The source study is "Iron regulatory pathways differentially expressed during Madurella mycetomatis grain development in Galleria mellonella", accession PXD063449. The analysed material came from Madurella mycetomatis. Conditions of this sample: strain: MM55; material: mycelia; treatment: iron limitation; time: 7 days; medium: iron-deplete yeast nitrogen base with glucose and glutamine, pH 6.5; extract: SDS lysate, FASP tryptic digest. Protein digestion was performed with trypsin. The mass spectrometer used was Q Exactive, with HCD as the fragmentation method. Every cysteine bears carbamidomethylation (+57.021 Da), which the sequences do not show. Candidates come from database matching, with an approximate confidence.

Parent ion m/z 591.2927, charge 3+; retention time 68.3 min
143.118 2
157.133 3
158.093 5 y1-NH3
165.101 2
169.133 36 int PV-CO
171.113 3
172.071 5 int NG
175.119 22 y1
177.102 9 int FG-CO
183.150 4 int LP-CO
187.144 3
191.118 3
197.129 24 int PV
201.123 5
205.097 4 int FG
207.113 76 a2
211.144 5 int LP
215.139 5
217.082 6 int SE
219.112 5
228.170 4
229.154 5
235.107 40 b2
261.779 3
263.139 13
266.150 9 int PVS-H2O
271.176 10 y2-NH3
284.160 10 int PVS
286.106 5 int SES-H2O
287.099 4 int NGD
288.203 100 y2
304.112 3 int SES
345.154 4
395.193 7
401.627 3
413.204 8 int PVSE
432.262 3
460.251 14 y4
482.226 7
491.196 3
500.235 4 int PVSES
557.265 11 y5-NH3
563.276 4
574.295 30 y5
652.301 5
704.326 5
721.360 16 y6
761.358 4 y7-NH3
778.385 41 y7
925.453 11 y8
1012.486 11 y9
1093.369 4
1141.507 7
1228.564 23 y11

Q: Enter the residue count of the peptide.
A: A total of 16 residues.

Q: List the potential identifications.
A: AYLPVSESFGFNGDLR
Chance of being right: 99%

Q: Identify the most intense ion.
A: m/z 288.203 is y2: the last 2 residues (LR), charge 1+.